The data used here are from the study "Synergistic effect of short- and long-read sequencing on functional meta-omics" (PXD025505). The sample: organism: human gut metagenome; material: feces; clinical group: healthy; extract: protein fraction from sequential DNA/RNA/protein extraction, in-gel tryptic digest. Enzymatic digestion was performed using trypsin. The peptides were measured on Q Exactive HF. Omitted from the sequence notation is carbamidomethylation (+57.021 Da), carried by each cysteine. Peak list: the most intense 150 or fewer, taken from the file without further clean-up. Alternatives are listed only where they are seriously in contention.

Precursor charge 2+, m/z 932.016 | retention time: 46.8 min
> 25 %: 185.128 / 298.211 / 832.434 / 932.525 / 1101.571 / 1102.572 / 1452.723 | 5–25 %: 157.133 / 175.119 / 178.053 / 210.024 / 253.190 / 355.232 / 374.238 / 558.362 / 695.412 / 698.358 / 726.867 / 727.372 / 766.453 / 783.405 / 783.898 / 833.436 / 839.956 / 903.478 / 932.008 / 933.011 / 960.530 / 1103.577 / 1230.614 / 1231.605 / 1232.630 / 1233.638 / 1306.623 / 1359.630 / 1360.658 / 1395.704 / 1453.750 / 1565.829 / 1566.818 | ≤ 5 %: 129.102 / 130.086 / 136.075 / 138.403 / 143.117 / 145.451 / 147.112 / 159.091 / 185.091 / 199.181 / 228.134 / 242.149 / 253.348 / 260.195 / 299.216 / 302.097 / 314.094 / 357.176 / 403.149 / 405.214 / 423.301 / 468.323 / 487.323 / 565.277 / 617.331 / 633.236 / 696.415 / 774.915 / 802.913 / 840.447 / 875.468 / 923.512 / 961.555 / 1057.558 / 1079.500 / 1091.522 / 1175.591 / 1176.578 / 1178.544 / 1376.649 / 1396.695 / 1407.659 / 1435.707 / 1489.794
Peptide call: IAIIGYGSQGHAHALNLK, probability 99%
Mods: none
Formula: C84H135N25O23
Bond coverage: 15 of 17
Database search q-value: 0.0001
Order taken from the database: G7-Q9
Identified fragments: 147.112 y1, 260.195 y2, 374.238 y3, 487.323 y4, 558.362 y5, 695.412 y6, 766.453 y7, 1232.630 y12, 1395.704 y13, 698.358 y13++, 1452.723 y14, 726.867 y14++, 1565.829 y15, 783.405 y15++, 839.956 y16++, 875.468 y17++, 185.128 b2, 298.211 b3, 468.323 b5, 903.478 b9, 960.530 b10, 1489.794 b15, 129.102 y1-H2O, 130.086 y1-NH3, 1435.707 y14-NH3, 157.133 a2, 923.512 prec-NH3++, 932.008 prec++, 228.134 internal LN, 355.232 internal AIIG, 136.075 immonium Y, 299.216 b3 13C, 696.415 y6 13C, 727.372 y14++ 13C, 1233.638 y12 13C, 1396.695 y13 13C